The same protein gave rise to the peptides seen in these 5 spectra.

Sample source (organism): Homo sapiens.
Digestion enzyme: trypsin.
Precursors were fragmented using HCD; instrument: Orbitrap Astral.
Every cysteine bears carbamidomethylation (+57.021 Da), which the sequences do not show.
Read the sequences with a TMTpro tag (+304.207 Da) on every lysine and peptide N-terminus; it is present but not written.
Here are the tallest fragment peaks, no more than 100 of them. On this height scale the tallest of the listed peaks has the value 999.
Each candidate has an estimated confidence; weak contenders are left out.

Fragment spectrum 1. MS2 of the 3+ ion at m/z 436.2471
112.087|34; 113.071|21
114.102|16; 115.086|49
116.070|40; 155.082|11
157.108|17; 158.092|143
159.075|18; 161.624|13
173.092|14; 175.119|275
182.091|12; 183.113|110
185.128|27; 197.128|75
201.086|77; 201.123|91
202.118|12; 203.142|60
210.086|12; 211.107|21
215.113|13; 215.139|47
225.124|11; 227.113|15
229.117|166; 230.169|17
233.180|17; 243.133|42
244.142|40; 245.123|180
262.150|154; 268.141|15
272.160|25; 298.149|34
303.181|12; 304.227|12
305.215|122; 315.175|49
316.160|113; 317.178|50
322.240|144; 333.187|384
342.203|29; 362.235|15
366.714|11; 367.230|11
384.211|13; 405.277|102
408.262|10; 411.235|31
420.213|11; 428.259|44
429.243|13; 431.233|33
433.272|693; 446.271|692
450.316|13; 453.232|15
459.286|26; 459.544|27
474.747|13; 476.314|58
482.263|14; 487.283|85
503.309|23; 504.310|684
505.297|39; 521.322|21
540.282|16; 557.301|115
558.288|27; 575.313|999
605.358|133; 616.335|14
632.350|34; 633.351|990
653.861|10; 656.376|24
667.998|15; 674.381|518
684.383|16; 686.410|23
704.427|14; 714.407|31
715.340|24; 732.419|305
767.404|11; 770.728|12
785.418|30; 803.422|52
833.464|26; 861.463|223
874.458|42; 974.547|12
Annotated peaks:
mz,ion
175.119,y1 +R
262.150,y2 +S
333.187,y3 +A
446.271,y4 +L
575.313,y5 +E
674.381,y6 +V
803.422,y7 +E
874.458,y8 +A
433.272,b1 +Q
504.310,b2 +A
633.351,b3 +E
732.419,b4 +V
861.463,b5 +E
974.547,b6 +L
157.108,y1-H2O
158.092,y1-NH3
244.142,y2-H2O
245.123,y2-NH3
315.175,y3-H2O
316.160,y3-NH3
428.259,y4-H2O
429.243,y4-NH3
557.301,y5-H2O
558.288,y5-NH3
656.376,y6-H2O
785.418,y7-H2O
487.283,b2-NH3
714.407,b4-H2O
405.277,a1
476.314,a2
605.358,a3
704.427,a4
833.464,a5
159.075,int AS
173.092,int AE-CO
185.128,int LA
201.086,int AE
201.123,int EV-CO
211.107,int EV-H2O
215.139,int EL-CO
225.124,int EL-H2O
229.117,int EV
243.133,int EL
272.160,int LAS
342.203,int VEL
112.087,Imm-R-NH3
305.215,cleaved tag
Ranked matches:
#1 QAEVELASR | 0.99

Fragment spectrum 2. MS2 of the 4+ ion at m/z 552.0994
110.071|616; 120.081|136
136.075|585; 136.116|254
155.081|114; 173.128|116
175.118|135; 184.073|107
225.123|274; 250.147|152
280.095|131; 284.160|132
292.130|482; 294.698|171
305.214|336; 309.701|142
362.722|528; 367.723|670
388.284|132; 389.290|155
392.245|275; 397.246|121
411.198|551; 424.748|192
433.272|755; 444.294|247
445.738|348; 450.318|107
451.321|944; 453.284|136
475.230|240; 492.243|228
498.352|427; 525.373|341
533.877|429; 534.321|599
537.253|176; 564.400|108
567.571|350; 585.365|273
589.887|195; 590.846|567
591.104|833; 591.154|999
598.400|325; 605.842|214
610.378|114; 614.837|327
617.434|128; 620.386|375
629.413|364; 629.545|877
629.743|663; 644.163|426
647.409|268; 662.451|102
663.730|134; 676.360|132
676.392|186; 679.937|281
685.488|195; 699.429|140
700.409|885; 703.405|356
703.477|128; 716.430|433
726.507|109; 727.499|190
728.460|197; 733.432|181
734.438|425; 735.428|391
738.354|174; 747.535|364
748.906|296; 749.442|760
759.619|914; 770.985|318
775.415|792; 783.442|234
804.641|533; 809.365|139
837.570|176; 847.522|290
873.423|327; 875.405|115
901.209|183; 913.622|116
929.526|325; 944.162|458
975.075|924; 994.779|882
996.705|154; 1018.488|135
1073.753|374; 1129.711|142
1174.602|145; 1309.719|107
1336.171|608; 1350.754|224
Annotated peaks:
mz,ion
451.321,y1 +K
996.705,y3 +LK
598.400,y5^2 +QA
679.937,y6^2 +Y
433.272,b1 +Q
534.321,b2 +T
647.409,b3 +L
734.438,b4 +S
847.522,b5 +I
589.887,y5-NH3^2
770.985,y8-H2O^2
716.430,b4-H2O
136.075,Imm-Y
305.214,cleaved tag
Ranked matches:
#1 QTLSIYQALKK | 0.99

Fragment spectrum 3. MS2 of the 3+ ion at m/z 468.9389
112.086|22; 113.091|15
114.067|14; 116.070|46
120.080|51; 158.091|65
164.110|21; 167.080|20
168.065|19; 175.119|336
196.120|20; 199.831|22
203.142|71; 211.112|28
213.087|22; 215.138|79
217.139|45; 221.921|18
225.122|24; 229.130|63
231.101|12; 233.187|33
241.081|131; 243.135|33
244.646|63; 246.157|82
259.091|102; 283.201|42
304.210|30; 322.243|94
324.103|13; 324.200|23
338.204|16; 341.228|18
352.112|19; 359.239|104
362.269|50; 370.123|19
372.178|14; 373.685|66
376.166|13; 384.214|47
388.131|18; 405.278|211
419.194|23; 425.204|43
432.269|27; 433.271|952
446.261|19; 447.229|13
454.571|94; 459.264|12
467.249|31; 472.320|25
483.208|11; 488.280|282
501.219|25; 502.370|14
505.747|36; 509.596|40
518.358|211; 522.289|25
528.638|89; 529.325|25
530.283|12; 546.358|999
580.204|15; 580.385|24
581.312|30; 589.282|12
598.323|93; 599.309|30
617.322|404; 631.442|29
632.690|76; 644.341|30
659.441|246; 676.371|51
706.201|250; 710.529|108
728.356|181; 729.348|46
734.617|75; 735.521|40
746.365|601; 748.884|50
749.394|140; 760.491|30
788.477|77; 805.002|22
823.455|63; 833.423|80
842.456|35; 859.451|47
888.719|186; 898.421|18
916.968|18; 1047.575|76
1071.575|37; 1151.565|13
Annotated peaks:
mz,ion
175.119,y1 +R
246.157,y2 +A
359.239,y3 +L
488.280,y4 +E
244.646,y4^2
617.322,y5 +E
746.365,y6 +E
373.685,y6^2
859.451,y7 +L
433.271,b1 +Q
546.358,b2 +L
659.441,b3 +L
788.477,b4 +E
158.091,y1-NH3
229.130,y2-NH3
341.228,y3-H2O
599.309,y5-H2O
728.356,y6-H2O
729.348,y6-NH3
529.325,b2-NH3
405.278,a1
518.358,a2
631.442,a3
760.491,a4
215.138,int LE-CO
225.122,int LE-H2O
241.081,int EE-H2O
243.135,int LE
259.091,int EE
370.123,int EEE-H2O
372.178,int LEE
388.131,int EEE
501.219,int LEEE
112.086,Imm-R-NH3
Ranked matches:
#1 QLLEEELAR | 0.99

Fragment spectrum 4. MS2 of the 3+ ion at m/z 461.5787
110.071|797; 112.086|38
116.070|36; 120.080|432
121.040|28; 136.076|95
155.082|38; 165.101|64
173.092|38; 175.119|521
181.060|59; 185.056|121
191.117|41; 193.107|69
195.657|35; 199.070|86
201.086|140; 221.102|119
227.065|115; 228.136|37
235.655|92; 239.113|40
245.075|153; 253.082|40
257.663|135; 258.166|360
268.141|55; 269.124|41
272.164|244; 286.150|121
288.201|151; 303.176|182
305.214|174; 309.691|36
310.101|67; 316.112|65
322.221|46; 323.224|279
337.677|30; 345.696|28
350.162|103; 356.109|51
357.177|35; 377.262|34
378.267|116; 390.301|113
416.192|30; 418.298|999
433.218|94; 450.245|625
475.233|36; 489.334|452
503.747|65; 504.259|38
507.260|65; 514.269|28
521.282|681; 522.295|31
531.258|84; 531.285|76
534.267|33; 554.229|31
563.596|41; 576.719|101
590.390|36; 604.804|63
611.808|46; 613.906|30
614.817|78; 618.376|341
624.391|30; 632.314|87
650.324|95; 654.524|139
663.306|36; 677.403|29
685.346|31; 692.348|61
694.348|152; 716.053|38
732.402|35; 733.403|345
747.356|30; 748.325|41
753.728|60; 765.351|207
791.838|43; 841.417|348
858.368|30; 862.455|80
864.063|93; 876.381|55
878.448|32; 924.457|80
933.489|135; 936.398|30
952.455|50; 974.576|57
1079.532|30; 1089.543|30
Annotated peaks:
mz,ion
175.119,y1 +R
303.176,y2 +Q
450.245,y3 +F
521.282,y4 +A
650.324,y5 +E
765.351,y6 +D
418.298,b1 +L
489.334,b2 +A
618.376,b3 +E
733.403,b4 +D
933.489,b6 +EA
286.150,y2-NH3
433.218,y3-NH3
504.259,y4-NH3
632.314,y5-H2O
748.325,y6-NH3
876.381,y7-H2O
390.301,a1
173.092,int AE-CO
201.086,int AE
227.065,int ED-H2O
245.075,int ED
316.112,int AED
112.086,Imm-R-NH3
120.080,Imm-F
305.214,cleaved tag
Ranked matches:
#1 LAEDEAFQR | 0.99

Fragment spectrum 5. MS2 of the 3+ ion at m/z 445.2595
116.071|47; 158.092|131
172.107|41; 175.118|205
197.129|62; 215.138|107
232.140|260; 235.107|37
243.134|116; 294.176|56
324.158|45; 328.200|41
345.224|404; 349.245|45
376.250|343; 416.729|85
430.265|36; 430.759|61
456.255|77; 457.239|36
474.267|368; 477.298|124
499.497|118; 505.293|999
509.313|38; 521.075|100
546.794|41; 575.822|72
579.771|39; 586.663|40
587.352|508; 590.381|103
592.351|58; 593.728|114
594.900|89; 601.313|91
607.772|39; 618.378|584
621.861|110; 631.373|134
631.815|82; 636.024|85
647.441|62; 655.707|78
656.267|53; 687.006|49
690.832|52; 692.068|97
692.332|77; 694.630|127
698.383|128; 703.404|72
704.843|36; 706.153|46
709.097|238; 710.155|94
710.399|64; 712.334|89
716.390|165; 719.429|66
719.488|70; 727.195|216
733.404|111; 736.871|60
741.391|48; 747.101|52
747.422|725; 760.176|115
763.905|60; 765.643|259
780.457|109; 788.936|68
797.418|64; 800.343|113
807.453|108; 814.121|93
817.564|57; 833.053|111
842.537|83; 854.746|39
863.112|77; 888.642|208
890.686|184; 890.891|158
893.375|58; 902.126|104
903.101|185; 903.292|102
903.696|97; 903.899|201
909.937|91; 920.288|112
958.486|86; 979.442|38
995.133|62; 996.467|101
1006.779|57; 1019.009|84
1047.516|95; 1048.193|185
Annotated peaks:
mz,ion
175.118,y1 +R
232.140,y2 +G
345.224,y3 +L
474.267,y4 +E
587.352,y5 +L
294.176,y5^2
716.390,y6 +E
376.250,b1 +A
505.293,b2 +E
618.378,b3 +L
747.422,b4 +E
158.092,y1-NH3
328.200,y3-NH3
456.255,y4-H2O
457.239,y4-NH3
698.383,y6-H2O
477.298,a2
590.381,a3
719.429,a4
215.138,int EL-CO
243.134,int EL
Ranked matches:
#1 AELELELGR | 0.99

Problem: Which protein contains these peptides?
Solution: Plectin (PLEC, Q15149).